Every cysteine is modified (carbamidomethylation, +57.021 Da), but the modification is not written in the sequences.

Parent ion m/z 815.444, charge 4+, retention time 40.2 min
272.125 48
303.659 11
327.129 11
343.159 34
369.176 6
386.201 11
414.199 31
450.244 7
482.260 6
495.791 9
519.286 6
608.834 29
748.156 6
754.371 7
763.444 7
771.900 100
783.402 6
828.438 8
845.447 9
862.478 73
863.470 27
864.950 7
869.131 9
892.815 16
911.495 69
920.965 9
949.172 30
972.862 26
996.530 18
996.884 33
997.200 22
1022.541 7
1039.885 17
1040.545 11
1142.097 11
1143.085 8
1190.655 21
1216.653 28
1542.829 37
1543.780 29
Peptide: AAEAALGAAHITVNKNAIPNDPEKPFVTSGVR - 90%
Modified residues: none | Matched intensity: 69% | Observed mass: 3257.747 Da | Order not shown by the fragments: A1-E3, G7-I11, T12-K15, N16-A17, P19-D21, P22-E23, P25-V27, T28-V31
Matched peaks:
272.125 48 <b3+>
303.659 11 <unknown>
327.129 11 <int(PND)>
343.159 34 <b4+>
369.176 6 <unknown>
386.201 11 <a5+>
414.199 31 <b5+>
450.244 7 <unknown>
482.260 6 <unknown>
495.791 9 <y9++>
519.286 6 <y5+>
608.834 29 <y11++>
748.156 6 <unknown>
754.371 7 <unknown>
763.444 7 <unknown>
771.900 100 <y14++>
783.402 6 <unknown>
828.438 8 <y15++>
845.447 9 <y8-NH3+>
862.478 73 <y8+>
863.470 27 <unknown>
864.950 7 <unknown>
869.131 9 <unknown>
892.815 16 <unknown>
911.495 69 <y26+++>
920.965 9 <y17++>
949.172 30 <y27+++>
972.862 26 <y28+++>
996.530 18 <y29+++>
996.884 33 <unknown>
997.200 22 <unknown>
1022.541 7 <unknown>
1039.885 17 <unknown>
1040.545 11 <unknown>
1142.097 11 <y21++>
1143.085 8 <unknown>
1190.655 21 <unknown>
1216.653 28 <y11+>
1542.829 37 <b31++>
1543.780 29 <unknown>

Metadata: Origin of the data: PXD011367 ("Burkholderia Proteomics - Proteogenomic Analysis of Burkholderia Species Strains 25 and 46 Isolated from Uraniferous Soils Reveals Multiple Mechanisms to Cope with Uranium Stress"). The sample was sourced from Burkholderia sp. H5.7(2011). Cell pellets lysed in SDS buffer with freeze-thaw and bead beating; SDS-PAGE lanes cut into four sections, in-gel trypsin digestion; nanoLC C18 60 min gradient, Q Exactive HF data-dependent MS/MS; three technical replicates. Sample conditions: strain: SRS-46; genome: SAMN08567954; material: cells; treatment: uranyl nitrate; dose: 1000 µM uranium; time: 1 day; medium: 4 M medium with 0.04% yeast extract. Digestion enzyme: trypsin.